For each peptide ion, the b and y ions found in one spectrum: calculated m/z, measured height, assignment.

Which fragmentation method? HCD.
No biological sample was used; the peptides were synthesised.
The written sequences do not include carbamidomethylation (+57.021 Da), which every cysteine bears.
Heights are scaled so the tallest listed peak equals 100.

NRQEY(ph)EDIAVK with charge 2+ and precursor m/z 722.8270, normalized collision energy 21
1015.352 (100)[b7]  430.302 (87)[y4]  600.240 (75)[b9++]
1298.541 (74)[b10]  1199.473 (58)[b9]  246.181 (43)[y2]
147.113 (41)[y1]  317.218 (32)[y3]  271.151 (25)[b2]
1128.436 (24)[b8]  564.721 (20)[b8++]  649.774 (20)[b10++]
528.253 (8)[b4]  545.329 (8)[y5]  665.806 (8)[y10++]
917.402 (8)[y7]  900.325 (7)[b6]

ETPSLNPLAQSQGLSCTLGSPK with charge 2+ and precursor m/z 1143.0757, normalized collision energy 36
244.166 (100)[y2]  1019.519 (78)[y10]  849.413 (76)[y8]
1234.610 (76)[y12]  1643.842 (55)[y16]  388.219 (49)[y4]
1433.705 (45)[y14]  602.351 (36)[y6]  1362.668 (35)[y13]
762.381 (33)[y7]  331.198 (31)[y3]  501.303 (31)[y5]
1147.578 (20)[y11]  147.113 (18)[y1]  231.098 (16)[b2]
962.498 (16)[y9]  642.309 (13)[b6]  822.425 (11)[y16++]
415.182 (5)[b4]  528.266 (5)[b5]  1546.789 (5)[y15]
1757.885 (5)[y17]

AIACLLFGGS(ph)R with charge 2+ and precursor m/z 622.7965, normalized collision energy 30
185.128 (100)[b2]  1060.465 (98)[y9]  603.229 (96)[y5]
529.280 (81)[b5]  716.313 (73)[y6]  456.160 (52)[y4]
829.397 (44)[y7]  416.196 (43)[b4]  989.427 (31)[y8]
256.166 (30)[b3]  175.119 (27)[y1]  642.364 (15)[b6]

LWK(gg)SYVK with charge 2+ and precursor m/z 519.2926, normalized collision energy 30
738.414 (100)[y5]  924.494 (43)[y6]  462.751 (34)[y6++]
496.277 (28)[y4]  147.113 (21)[y1]  300.171 (19)[b2]
246.181 (8)[y2]  446.240 (8)[b6++]  542.309 (8)[b3]
409.245 (6)[y3]  891.472 (4)[b6]  315.174 (3)[b4++]
792.404 (3)[b5]  629.341 (1)[b4]

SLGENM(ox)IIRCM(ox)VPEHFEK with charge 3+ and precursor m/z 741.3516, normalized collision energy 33
786.378 (100)[y6]  1011.466 (70)[y16++]  201.123 (57)[b2]
423.224 (43)[y3]  258.145 (39)[b3]  674.810 (33)[y10++]
147.113 (28)[y1]  918.434 (28)[y14++]  731.352 (27)[y11++]
560.283 (25)[y4]  861.412 (18)[y13++]  874.434 (18)[b8]
787.895 (16)[y12++]  982.955 (15)[y15++]  885.446 (12)[y7]

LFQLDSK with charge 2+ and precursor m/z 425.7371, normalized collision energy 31
737.383 (100)[y6]  590.314 (94)[y5]  234.145 (91)[y2]
462.256 (49)[y4]  349.172 (45)[y3]  261.160 (28)[b2]
147.113 (27)[y1]  389.218 (9)[b3]  369.195 (2)[y6++]

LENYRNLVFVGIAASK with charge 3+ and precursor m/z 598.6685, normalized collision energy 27
792.461 (100)[y8]  546.325 (80)[y6]  776.436 (53)[y14++]
645.393 (40)[y7]  1002.537 (33)[b8]  903.468 (32)[b7]
452.238 (31)[b7++]  840.957 (19)[y15++]  243.134 (16)[b2]
790.384 (15)[b6]  1149.605 (15)[b9]  501.772 (14)[b8++]
891.530 (11)[y9]  376.219 (10)[y4]  395.696 (10)[b6++]
396.734 (9)[y8++]  575.306 (9)[b9++]  489.303 (7)[y5]
719.414 (7)[y13++]  234.145 (6)[y2]  323.200 (6)[y7++]
147.113 (5)[y1]  305.182 (5)[y3]  676.341 (3)[b5]
357.177 (2)[b3]  624.840 (2)[b10++]  637.883 (2)[y12++]
653.351 (2)[b11++]

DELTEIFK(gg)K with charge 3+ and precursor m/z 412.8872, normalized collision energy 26
245.077 (100)[b2]  536.319 (98)[y3]  778.446 (58)[y5]
649.403 (52)[y4]  389.251 (27)[y2]  147.113 (15)[y1]
358.161 (12)[b3]  459.209 (12)[b4]  496.792 (12)[y7++]
440.250 (11)[y6++]

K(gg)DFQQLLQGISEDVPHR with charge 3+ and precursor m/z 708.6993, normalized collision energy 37
839.401 (100)[y7]  508.299 (91)[y4]  409.231 (77)[y3]
1009.506 (63)[y9]  761.358 (40)[b5]  874.442 (34)[b6]
175.119 (32)[y1]  623.326 (29)[y5]  1137.565 (26)[y10]
633.299 (22)[b4]  752.369 (18)[y6]  952.485 (16)[y8]
358.172 (14)[b2]  505.241 (12)[b3]  987.526 (10)[b7]
312.178 (9)[y2]  317.153 (9)[b4++]  381.182 (8)[b5++]
1250.649 (8)[y11]  205.119 (6)[y3++]  437.725 (6)[b6++]
1172.606 (5)[b9]  420.204 (3)[y7++]  586.807 (3)[b9++]
858.434 (3)[b14++]  253.124 (2)[b3++]  1363.733 (2)[y12]
494.267 (1)[b7++]  1115.584 (1)[b8]

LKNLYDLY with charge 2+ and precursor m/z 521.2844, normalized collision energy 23
182.081 (100)[y1]  860.488 (80)[b7]  747.404 (41)[b6]
295.165 (19)[y2]  632.377 (15)[b5]  469.313 (12)[b4]
573.255 (9)[y4]  242.186 (7)[b2]  374.205 (6)[b6++]
410.192 (6)[y3]  430.747 (6)[b7++]  800.383 (4)[y6]
356.229 (2)[b3]

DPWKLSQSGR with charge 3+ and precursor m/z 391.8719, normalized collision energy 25
481.264 (100)[y8++]  319.172 (69)[y3]  388.225 (69)[y7++]
647.347 (63)[y6]  534.263 (33)[y5]  447.231 (26)[y4]
213.087 (18)[b2]  529.791 (18)[y9++]  232.140 (12)[y2]
775.442 (10)[y7]  160.090 (4)[y3++]  175.119 (4)[y1]
224.119 (4)[y4++]  267.635 (4)[y5++]  399.166 (4)[b3]
527.261 (4)[b4]  640.345 (4)[b5]  727.377 (2)[b6]